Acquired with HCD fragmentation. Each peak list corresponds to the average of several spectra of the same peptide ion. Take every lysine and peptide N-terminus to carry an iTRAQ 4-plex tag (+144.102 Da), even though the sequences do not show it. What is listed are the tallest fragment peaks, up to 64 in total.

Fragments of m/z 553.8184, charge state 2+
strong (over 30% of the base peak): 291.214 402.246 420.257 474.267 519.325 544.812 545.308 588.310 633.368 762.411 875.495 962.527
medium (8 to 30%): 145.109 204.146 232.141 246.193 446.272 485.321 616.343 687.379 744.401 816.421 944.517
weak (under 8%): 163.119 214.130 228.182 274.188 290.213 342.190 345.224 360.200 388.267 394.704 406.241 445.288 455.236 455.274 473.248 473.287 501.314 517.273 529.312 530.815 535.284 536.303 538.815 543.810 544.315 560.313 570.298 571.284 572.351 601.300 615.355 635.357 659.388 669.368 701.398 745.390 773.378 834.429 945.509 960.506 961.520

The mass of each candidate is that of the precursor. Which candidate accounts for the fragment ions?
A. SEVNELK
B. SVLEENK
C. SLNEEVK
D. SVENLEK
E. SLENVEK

Candidate E.

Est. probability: 0.99
Fragment matches:
ion	m/z
y1	291.214
y2	420.257
y3	519.325
y4	633.368
y5	762.411
y6	875.495
b1	232.141
b2	345.224
b3	474.267
b4	588.310
b5	687.379
b6	816.421
y1-NH3	274.188
y2-H2O	402.246
y3-H2O	501.314
y4-H2O	615.355
y4-NH3	616.343
y5-H2O	744.401
y5-NH3	745.390
b4-H2O	570.298
b4-NH3	571.284
b5-H2O	669.368
a1	204.146
a3	446.272
a4	560.313
a5	659.388
prec-H2O++	544.812
prec-NH3++	545.308
tag ion	145.109